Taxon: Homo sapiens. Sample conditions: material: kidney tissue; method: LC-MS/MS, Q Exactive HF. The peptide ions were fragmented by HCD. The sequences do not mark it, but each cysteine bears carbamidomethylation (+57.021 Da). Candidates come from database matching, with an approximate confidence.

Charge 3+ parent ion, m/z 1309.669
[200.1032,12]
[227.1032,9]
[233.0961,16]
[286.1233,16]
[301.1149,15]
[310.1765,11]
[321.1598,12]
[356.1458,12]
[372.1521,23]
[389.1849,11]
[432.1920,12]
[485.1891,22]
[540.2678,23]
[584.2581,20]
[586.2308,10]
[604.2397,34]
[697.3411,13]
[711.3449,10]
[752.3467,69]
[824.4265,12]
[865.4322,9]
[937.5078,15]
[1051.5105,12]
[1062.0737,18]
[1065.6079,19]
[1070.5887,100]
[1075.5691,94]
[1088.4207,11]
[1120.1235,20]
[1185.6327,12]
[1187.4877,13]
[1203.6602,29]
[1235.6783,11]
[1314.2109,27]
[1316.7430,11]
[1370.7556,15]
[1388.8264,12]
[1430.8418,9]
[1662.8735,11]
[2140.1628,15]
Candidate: MTAQGDPEEEVIGTVMVPGSQNNLLLKPLLPDTEYK
Conf.: 90%
Molecular formula: C172H280N42O58S2; Monoisotopic mass: 3925.9693 Da; Matched intensity: 85%; Source protein: Collagen alpha-1(XIV) chain (COL14A1, Q05707); Location: 770-805; Protein's organism: Homo sapiens; Order taken from the database: M1-T2, A3-Q4, G5-D6, P7-E10, G13-V15, P18-L25, P28-L29, P31-D32, T33-E34, Y35-K36
Ions assigned:
  310.1765 y2
  540.2678 y4
  752.3467 y6
  865.4322 y7
  1075.5691 y9
  1203.6602 y10
  1316.7430 y11
  2140.1628 y19
  1070.5887 y19^2+
  1120.1235 y20^2+
  1185.6327 y21^2+
  1314.2109 y24^2+
  1370.7556 y25^2+
  233.0961 b2
  432.1920 b4
  604.2397 b6
  1088.4207 b10
  1187.4877 b11
  1062.0737 y19-17^2+
  286.1233 b3-18
  586.2308 b6-18
  200.1032 internal AQ
  227.1032 internal PE
  301.1149 internal QGD
  356.1458 internal PEE
  372.1521 internal AQGD
  389.1849 internal GTVM
  485.1891 internal PEEE
  584.2581 internal PEEEV
  697.3411 internal PEEEVI